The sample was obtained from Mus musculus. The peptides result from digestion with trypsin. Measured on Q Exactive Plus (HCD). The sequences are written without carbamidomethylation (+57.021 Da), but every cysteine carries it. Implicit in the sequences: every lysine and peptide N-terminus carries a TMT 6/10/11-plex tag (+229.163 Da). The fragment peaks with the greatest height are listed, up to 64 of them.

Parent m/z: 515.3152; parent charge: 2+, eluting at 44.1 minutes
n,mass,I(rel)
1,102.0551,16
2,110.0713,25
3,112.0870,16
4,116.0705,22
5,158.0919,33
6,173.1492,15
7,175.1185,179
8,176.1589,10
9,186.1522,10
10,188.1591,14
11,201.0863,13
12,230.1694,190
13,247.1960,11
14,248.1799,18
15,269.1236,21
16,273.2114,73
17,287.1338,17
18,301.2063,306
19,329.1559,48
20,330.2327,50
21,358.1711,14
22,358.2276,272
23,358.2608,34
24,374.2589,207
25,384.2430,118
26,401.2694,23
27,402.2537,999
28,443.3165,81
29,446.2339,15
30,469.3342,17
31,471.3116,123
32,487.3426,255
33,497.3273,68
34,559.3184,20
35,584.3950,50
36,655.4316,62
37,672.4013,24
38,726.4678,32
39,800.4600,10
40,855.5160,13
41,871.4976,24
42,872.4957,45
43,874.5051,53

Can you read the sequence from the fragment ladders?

The precursor sits at m/z 515.3152 with charge 2+, so the neutral mass is 1028.616 Da.

In the y series, reading runs from the C-terminus and begins at water plus a proton (19.018):
y1 175.1185: +156.1007 = R
y 446.2339: +271.1154 = a gap, perhaps D + R
y 559.3184: +113.0845 = L/I
y 672.4013: +113.0829 = L/I
How far from the last y ion to MH+? 357.22 = Q with the terminal +229.16

The b ladder begins at 1.007 (a proton) and is read from the N-terminus:
b1 358.2276: +357.2203 = Q with the terminal +229.16
b2 471.3116: +113.0840 = L/I
b3 584.3950: +113.0834 = L/I
b4 655.4316: +71.0366 = A
b5 726.4678: +71.0362 = A
b6 855.5160: +129.0482 = E
End of the b ladder to MH+ - H2O: 156.10 = R

The peptide comes out as QILAAER, calculated mass 1028.618 Da. Telling L from I takes more than these masses.

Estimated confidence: 0.95
Close rivals: QLLAAER - 0.05
Peak annotations, assuming the first: immonium E at 102.0551 | immonium R-NH3 at 112.0870 | y1-NH3 at 158.0919 | y1 at 175.1185 | intact tag at 230.1694 | y2-NH3 at 287.1338 | a1 at 330.2327 | y3-NH3 at 358.1711 | b1 at 358.2276 | a2 at 443.3165 | y4 at 446.2339 | b2 at 471.3116 | y5 at 559.3184 | b3 at 584.3950 | b4 at 655.4316 | y6 at 672.4013 | b5 at 726.4678 | b6 at 855.5160